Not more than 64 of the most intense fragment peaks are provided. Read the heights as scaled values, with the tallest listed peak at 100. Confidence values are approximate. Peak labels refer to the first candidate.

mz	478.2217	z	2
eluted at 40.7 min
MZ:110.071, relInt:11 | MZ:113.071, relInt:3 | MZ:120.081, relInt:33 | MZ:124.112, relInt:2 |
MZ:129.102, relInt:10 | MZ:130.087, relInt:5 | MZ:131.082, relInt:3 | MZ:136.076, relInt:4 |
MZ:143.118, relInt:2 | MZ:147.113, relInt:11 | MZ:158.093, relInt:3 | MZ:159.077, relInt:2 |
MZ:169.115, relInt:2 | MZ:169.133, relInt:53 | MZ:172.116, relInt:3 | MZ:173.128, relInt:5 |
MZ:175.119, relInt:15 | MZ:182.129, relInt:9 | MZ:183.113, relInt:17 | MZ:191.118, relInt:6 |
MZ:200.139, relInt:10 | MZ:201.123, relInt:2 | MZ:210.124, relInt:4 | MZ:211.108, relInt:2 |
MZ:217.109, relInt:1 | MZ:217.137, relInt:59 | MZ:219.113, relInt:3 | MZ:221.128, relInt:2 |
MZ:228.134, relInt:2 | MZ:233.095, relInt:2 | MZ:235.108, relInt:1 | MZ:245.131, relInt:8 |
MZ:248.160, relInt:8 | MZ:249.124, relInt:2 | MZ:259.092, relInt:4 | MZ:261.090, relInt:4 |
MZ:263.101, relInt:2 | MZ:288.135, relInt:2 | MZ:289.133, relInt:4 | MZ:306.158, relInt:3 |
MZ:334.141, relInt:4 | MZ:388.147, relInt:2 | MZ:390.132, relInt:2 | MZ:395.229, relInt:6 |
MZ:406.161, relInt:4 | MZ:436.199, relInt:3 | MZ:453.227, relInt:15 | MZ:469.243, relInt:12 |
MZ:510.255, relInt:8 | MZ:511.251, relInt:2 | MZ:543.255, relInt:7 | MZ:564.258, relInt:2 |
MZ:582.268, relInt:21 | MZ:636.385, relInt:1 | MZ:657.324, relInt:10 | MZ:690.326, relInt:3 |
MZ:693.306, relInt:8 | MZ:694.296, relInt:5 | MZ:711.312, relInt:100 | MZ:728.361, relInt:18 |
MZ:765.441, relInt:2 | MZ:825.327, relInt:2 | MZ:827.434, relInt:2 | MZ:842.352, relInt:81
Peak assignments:
  120.081 imm F
  158.093 y1-NH3
  175.119 y1
  217.137 a2
  233.095 int. ME-CO
  245.131 b2
  259.092 int. EE
  261.090 int. ME
  289.133 y2-NH3
  306.158 y2
  388.147 int. EEF-H2O
  390.132 int. MEE
  406.161 int. EEF
  436.199 y3-NH3
  453.227 y3
  564.258 y4-H2O
  582.268 y4
  693.306 y5-H2O
  711.312 y5
  825.327 y6-NH3
  842.352 y6
Best candidate: IMEEFMR (99%)
Modified residues: none
Chemical formula: C41H66N10O12S2
Error: -1.5 ppm
Intensity explained: 58%
Backbone bonds with an ion: 6 of 6
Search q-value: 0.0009
Species: Mus musculus
Stretches of unproven order: none
Likely also present: QVAFDFTK (2+), giving y1 147.113, b2 228.134, y2 248.160, y3 395.229, y4 510.255, y5 657.324, y6 728.361, y7 827.434

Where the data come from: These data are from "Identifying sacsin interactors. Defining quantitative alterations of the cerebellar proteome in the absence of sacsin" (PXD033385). Organisms in this study: Homo sapiens and Mus musculus. Recorded for this sample: strain: C57BL/6; material: cerebellum; genotype: Sacs knockout; extract: whole tissue lysate (8 M urea); method: Orbitrap Exploris 480. Digestion enzyme: trypsin. Method used for fragmentation: HCD.